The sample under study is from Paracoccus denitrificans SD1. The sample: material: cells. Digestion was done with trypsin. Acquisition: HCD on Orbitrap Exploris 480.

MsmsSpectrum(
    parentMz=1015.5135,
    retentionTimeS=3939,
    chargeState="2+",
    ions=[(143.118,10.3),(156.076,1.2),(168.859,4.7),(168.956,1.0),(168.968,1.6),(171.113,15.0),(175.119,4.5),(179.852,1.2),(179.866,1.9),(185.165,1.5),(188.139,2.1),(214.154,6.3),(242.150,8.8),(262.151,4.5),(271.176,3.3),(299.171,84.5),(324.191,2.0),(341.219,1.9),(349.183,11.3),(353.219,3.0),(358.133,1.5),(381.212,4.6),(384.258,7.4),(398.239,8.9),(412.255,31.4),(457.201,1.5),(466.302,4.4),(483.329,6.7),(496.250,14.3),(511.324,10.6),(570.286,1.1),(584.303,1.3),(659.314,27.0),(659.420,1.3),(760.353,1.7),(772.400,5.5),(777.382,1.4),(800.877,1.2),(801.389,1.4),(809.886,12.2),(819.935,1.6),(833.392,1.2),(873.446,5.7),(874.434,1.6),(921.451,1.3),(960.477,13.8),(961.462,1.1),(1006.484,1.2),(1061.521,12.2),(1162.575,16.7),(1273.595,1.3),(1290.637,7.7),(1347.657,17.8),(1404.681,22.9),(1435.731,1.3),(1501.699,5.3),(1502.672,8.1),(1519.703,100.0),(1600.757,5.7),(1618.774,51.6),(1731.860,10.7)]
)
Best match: GLQIVN[+0.9840]GGQTTSTIYFSSR
Est. probability: 99%
Lower-ranked matches: none
PTMs: deamidation on N6; Calculated monoisotopic mass: 2029.0116 Da; Precursor mass error: +0.4 ppm; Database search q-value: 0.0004; From protein: AIPR protein (Pden_2090, A1B3T8); Precursor neutral mass: 2029.012 Da; Order not fixed by the main ion series: G1-L2
Peak assignments: 143.118 a2, 171.113 b2, 175.119 y1, 214.154 int. LQ-CO, 242.150 int. LQ, 262.151 y2, 271.176 a3, 299.171 b3, 341.219 int. QIV, 349.183 y3, 358.133 int. N[+0.9840]GGQ, 384.258 a4, 412.255 b4, 483.329 a5, 496.250 y4, 511.324 b5, 659.314 y5, 760.353 y14²⁺, 772.400 y6, 800.877 y15-H2O²⁺, 809.886 y15²⁺, 873.446 y7, 921.451 y17-H2O²⁺, 960.477 y8, 1061.521 y9, 1162.575 y10, 1273.595 y11-NH3, 1290.637 y11, 1347.657 y12, 1404.681 y13, 1501.699 y14-H2O, 1502.672 y14-NH3, 1519.703 y14, 1600.757 y15-H2O, 1618.774 y15, 1731.860 y16